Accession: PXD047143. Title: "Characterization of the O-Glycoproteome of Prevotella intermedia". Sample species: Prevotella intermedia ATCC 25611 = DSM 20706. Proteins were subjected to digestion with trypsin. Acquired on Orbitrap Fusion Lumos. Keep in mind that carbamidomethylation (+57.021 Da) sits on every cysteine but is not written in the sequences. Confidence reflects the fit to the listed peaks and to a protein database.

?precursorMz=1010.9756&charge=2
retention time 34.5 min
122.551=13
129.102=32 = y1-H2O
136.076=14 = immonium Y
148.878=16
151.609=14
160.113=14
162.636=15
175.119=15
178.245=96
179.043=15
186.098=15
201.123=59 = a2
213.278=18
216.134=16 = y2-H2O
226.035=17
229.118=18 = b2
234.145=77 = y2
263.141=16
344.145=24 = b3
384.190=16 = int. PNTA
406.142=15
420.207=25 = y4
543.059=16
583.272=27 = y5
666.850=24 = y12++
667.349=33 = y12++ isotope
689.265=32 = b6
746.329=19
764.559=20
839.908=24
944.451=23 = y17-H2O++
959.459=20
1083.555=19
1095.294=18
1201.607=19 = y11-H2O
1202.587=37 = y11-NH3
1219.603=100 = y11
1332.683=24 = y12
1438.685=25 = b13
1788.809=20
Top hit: DIDETDIPRPNTAYGESK
Confidence: fairly high, 90%
Modifications: none
Chemical formula: C85H133N23O34
Precursor mass error: -0.9 ppm
Explained intensity: 59%